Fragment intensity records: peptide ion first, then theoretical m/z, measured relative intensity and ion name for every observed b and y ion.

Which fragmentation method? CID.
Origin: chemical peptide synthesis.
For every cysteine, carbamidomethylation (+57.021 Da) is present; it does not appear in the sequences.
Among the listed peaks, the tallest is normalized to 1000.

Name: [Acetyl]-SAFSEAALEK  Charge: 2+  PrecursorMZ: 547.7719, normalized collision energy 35
(201.087 130) b2
(266.160 40) y5++
(276.155 250) y2
(330.682 130) y6++
(348.155 460) b3
(374.198 70) y7++
(389.239 370) y3
(435.187 330) b4
(447.732 420) y8++
(460.277 640) y4
(483.251 560) y9++
(531.314 810) y5
(564.230 140) b5
(635.267 430) b6
(660.356 460) y6
(706.304 570) b7
(747.388 1000) y7
(819.388 290) b8
(894.457 250) y8
(948.431 320) b9
(965.494 80) y9

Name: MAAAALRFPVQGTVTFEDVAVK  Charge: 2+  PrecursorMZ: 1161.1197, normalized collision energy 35
(345.159 43) b4
(416.287 280) y4
(529.280 32) b6
(531.314 118) y5
(578.818 32) b11++
(583.309 54) y11++
(607.329 32) b12++
(647.338 11) y12++
(657.853 194) b13++
(660.356 108) y6
(685.381 624) b7
(696.872 21) y13++
(707.387 32) b14++
(745.398 32) y14++
(757.911 151) b15++
(807.425 140) y7
(818.933 65) y15++
(831.445 86) b16++
(832.450 430) b8
(896.983 86) y16++
(908.472 323) y8
(953.525 280) y17++
(989.044 65) y18++
(1003.014 204) b19++
(1007.541 129) y9
(1024.562 75) y19++
(1028.571 720) b10
(1038.533 269) b20++
(1060.081 86) y20++
(1088.067 183) b21++
(1095.599 75) y21++
(1108.589 140) y10
(1165.610 21) y11
(1213.651 86) b12
(1293.668 161) y12
(1314.699 290) b13
(1392.737 75) y13
(1413.767 1000) b14
(1489.790 344) y14
(1514.815 398) b15
(1636.858 269) y15
(1661.883 387) b16
(1790.926 301) b17
(1792.959 54) y16
(1906.043 914) y17
(1977.080 21) y18

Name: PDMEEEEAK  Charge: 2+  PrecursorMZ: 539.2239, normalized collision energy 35
(213.087 390) b2
(218.150 240) y2
(344.127 120) b3
(347.193 70) y3
(433.184 20) y7++
(473.170 170) b4
(476.235 190) y4
(490.698 20) y8++
(602.213 110) b5
(605.278 360) y5
(731.255 90) b6
(734.320 470) y6
(860.298 300) b7
(865.361 1000) y7
(931.335 80) b8
(980.388 580) y8

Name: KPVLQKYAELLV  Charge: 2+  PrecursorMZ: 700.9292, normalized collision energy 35
(226.155 20) b2
(231.170 20) y2
(325.223 40) b3
(438.307 70) b4
(529.306 40) b9++
(566.366 110) b5
(585.848 360) b10++
(636.882 50) y11++
(642.390 1000) b11++
(694.461 20) b6
(835.492 20) y7
(857.524 40) b7
(928.561 40) b8
(963.551 20) y8
(1057.604 50) b9
(1076.635 30) y9
(1170.688 50) b10
(1175.703 20) y10
(1272.756 20) y11

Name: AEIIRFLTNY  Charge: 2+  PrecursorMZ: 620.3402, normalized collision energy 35
(182.081 20) y1
(201.087 60) b2
(296.124 160) y2
(314.171 90) b3
(397.172 490) y3
(422.258 20) b7++
(427.255 50) b4
(472.782 40) b8++
(510.256 50) y4
(520.300 310) y8++
(529.803 200) b9++
(583.356 220) b5
(584.822 60) y9++
(657.324 140) y5
(730.425 90) b6
(813.425 180) y6
(843.509 1000) b7
(926.509 160) y7
(944.556 340) b8
(1039.594 110) y8
(1058.599 120) b9

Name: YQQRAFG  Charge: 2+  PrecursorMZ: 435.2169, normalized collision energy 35
(223.108 140) y2
(292.129 510) b2
(294.145 20) y3
(324.167 20) b5++
(353.685 80) y6++
(397.701 600) b6++
(420.188 110) b3
(450.246 120) y4
(576.289 80) b4
(578.305 1000) y5
(647.326 220) b5
(706.363 50) y6

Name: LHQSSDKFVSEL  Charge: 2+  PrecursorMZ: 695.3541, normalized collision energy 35
(251.150 360) b2
(261.145 20) y2
(348.177 110) y3
(361.708 30) y6++
(379.209 150) b3
(447.245 50) y4
(466.241 50) b4
(472.235 30) b8++
(521.769 150) b9++
(553.273 50) b5
(565.285 120) b10++
(570.283 40) y10++
(594.313 100) y5
(629.807 1000) b11++
(638.812 400) y11++
(668.300 240) b6
(722.408 120) y6
(796.395 100) b7
(837.435 60) y7
(924.467 110) y8
(943.463 120) b8
(1011.499 310) y9
(1042.532 740) b9
(1129.564 150) b10
(1139.558 470) y10
(1258.606 20) b11

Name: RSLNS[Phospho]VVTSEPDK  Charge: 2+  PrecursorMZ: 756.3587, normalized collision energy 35
(244.140 60) b2
(262.140 60) y2
(338.661 80) y6++
(357.224 110) b3
(359.193 1000) y3
(369.171 30) b6++
(388.195 30) y7++
(418.705 10) b7++
(437.729 70) y8++
(469.229 30) b8++
(471.267 70) b4
(488.235 110) y4
(521.229 50) y9++
(575.267 330) y5
(577.266 40) b10++
(578.250 50) y10++
(625.792 10) b11++
(634.792 20) y11++
(638.266 30) b5
(676.315 850) y6
(678.308 90) y12++
(683.306 90) b12++
(737.334 80) b6
(775.383 490) y7
(836.403 510) b7
(874.452 70) y8
(937.450 40) b8
(1024.482 50) b9
(1041.450 20) y9
(1153.525 410) b10
(1155.493 10) y10
(1268.577 110) y11
(1365.605 190) b12

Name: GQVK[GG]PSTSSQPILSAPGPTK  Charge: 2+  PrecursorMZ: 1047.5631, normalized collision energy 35
(345.213 20) y3
(402.235 20) y4
(499.287 240) y5
(527.294 300) b4
(570.325 60) y6
(624.346 10) b5
(641.854 10) y13++
(657.357 100) y7
(711.378 10) b6
(770.441 80) y8
(784.420 30) y16++
(812.426 50) b7
(883.525 50) y9
(899.458 50) b8
(905.489 390) y17++
(955.023 130) y18++
(974.510 10) b19++
(980.578 250) y10
(986.490 40) b9
(1108.636 30) y11
(1114.549 180) b10
(1195.668 90) y12
(1282.700 100) y13
(1324.686 30) b12
(1383.748 40) y14
(1437.770 70) b13
(1470.780 30) y15
(1524.802 50) b14
(1567.833 1000) y16
(1595.839 160) b15